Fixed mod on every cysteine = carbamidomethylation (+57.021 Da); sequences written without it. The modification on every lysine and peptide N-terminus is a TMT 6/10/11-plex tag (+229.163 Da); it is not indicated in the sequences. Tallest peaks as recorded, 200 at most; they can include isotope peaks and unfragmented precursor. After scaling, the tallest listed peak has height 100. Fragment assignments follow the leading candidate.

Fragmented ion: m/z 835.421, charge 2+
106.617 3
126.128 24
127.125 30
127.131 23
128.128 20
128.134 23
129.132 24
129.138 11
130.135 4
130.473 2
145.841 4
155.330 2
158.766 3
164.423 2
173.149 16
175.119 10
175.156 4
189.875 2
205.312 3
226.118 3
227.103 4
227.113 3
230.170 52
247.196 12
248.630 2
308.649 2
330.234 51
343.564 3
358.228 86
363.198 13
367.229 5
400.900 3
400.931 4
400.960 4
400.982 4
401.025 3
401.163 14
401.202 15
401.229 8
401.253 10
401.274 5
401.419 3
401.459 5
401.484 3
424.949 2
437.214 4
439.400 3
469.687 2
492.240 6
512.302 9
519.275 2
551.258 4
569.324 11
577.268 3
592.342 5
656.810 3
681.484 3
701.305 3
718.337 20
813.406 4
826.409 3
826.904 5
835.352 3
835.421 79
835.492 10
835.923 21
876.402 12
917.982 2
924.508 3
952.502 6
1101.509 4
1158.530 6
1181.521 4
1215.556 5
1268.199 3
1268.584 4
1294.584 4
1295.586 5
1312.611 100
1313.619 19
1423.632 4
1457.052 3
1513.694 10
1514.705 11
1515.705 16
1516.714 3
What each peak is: y1 (175.12); y3 (363.20); y4 (492.24); y6 (718.34); y8 (876.40); y10 (1101.51); y10++ (551.26); y11 (1158.53); y12 (1215.56); y13 (1312.61); y13++ (656.81); b1 (358.23); b3 (512.30); b4 (569.32); b8 (952.50); y6-NH3 (701.31); y13-NH3 (1295.59); a1 (330.23); a8 (924.51); precursor-H2O++ (826.41); precursor-NH3++ (826.90); precursor++ (835.42); int(PQ) (226.12); int(PE) (227.10); int(PGGPQ) (437.21); intact tag (230.17); reporter (126.13); reporter (127.13); reporter (127.13); reporter (128.13); reporter (128.13); reporter (129.13); reporter (129.14); reporter (130.14); precursor++ isotope (835.92); y13 isotope (1313.62)
What it could be: {"QPGGPQGTPEETSR": 0.99}
Molecular formula: C66[13C]4H113N20[15N]O26 | Theoretical neutral mass: 1668.8270 Da | Share of listed intensity explained: 74% | Backbone bonds with an ion: 9 of 13 | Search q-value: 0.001 | Protein match: Transmembrane protein 143 (Tmem143, D3ZSD8) | Residues: 376-389 | Neutral mass: 1668.827 Da | Stretches of unproven order: P5-Q6, G7-T8, P9-E10, T12-S13

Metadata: Sample source (organism): Rattus norvegicus. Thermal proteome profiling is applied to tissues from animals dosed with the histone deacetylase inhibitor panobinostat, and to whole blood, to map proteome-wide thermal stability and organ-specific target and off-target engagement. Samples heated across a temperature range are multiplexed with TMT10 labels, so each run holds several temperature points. The proteins were cleaved with trypsin. Peptides were fragmented with HCD and the spectra were recorded on Q Exactive.